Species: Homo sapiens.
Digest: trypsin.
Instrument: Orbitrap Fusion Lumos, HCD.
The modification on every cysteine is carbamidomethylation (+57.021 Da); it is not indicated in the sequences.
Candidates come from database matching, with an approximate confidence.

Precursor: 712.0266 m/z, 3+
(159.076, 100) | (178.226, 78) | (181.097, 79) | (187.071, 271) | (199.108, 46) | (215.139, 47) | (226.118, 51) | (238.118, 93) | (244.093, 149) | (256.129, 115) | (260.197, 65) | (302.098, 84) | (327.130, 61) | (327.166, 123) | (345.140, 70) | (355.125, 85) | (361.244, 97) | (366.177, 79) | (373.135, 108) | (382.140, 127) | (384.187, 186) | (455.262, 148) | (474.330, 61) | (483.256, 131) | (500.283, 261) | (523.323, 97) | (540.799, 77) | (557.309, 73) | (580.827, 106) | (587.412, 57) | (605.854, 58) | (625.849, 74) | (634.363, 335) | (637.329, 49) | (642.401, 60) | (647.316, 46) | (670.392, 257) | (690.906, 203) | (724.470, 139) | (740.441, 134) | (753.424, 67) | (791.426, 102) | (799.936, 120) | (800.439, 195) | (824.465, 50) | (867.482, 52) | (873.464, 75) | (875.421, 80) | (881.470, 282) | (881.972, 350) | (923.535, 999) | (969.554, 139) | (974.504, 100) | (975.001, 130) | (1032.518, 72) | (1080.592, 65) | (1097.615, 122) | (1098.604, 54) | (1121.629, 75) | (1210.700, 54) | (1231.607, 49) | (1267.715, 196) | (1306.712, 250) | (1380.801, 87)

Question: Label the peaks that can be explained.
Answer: a2 = 159.076, b2 = 187.071, b3 = 244.093, y2 = 260.197, internal DGE = 302.098, a4 = 345.140, b4-H2O = 355.125, y3 = 361.244, b4 = 373.135, y4 = 474.330, y9-NH3++ = 540.799, y5 = 587.412, y10++ = 605.854, y11-NH3++ = 625.849, y11++ = 634.363, y12++ = 690.906, y6 = 724.470, y13-NH3++ = 791.426, y13++ = 799.936, y13++ isotope = 800.439, y14++ = 881.470, y14++ isotope = 881.972, y8 = 969.554, y16++ = 974.504, y16++ isotope = 975.001, y9-NH3 = 1080.592, y9 = 1097.615, y10 = 1210.700, y11 = 1267.715, y12 = 1380.801

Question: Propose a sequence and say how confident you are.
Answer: ADGEYW[+31.9898]LGLQNMHLLTLK [high, 90%]

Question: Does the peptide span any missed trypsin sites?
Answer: Count: 0.

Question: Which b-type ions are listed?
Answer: b2, b3 and b4.

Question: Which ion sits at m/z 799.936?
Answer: The ion y13++ accounts for m/z 799.936: the last 13 residues (WLGLQNMHLLTLK), charge 2+.